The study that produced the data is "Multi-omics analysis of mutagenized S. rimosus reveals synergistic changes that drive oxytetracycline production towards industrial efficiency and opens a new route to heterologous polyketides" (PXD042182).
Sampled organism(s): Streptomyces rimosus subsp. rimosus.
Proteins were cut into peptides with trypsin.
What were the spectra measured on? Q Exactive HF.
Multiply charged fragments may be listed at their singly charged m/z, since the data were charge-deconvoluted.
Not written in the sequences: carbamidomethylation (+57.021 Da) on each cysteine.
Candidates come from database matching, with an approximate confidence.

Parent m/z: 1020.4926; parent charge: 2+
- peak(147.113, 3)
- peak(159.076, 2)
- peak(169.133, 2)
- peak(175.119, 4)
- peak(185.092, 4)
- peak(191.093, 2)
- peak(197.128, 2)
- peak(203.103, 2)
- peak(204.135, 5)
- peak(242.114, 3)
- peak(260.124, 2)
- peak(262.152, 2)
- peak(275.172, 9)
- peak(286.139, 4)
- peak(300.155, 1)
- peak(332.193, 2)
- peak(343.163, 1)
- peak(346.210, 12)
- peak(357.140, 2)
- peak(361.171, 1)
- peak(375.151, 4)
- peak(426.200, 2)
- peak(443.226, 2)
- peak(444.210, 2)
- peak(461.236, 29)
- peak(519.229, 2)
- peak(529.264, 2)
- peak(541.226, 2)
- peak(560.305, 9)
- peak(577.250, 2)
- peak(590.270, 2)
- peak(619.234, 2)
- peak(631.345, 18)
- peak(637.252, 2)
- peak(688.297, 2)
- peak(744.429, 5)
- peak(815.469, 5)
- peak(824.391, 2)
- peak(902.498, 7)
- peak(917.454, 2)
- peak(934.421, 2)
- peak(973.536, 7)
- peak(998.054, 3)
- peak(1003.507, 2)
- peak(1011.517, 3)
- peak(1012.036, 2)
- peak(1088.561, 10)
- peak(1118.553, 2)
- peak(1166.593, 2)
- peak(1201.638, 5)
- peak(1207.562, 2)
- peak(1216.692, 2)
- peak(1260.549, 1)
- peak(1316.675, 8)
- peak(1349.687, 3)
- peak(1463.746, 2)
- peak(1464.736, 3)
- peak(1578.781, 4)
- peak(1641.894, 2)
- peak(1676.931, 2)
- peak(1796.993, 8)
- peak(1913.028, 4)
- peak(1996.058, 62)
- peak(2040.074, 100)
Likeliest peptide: TTTGTDFDLDASAIAVN(deam)AAGK (0.99)
Mods: deamidation on N17
Formula: C86H138N22O35
Calculated mass: 2038.9695 Da
Precursor error: +0.6 ppm
Share of listed intensity explained: 41%
Organism: Streptomyces rimosus
Observed mass: 2038.971 Da
Peaks accounted for: y5 at 461.236 | y7 at 631.345 | y4 at 346.210 | y12 at 1088.561 | y6 at 560.305 | y3 at 275.172 | y14 at 1316.675 | y11 at 973.536 | y10 at 902.498 | y8 at 744.429 | y2 at 204.135 | y9 at 815.469 | y13 at 1201.638 | y16 at 1578.781 | int(TGTD) at 375.151 | b2-H2O at 185.092 | b3-H2O at 286.139 | y1 at 147.113 | int(TTG-H2O) at 242.114 | b2 at 203.103 | b5-H2O at 444.210 | y15 at 1463.746 | int(TTG) at 260.124 | b6 at 577.250 | b9-H2O at 934.421 | b4-H2O at 343.163 | b4 at 361.171 | int(LDA) at 300.155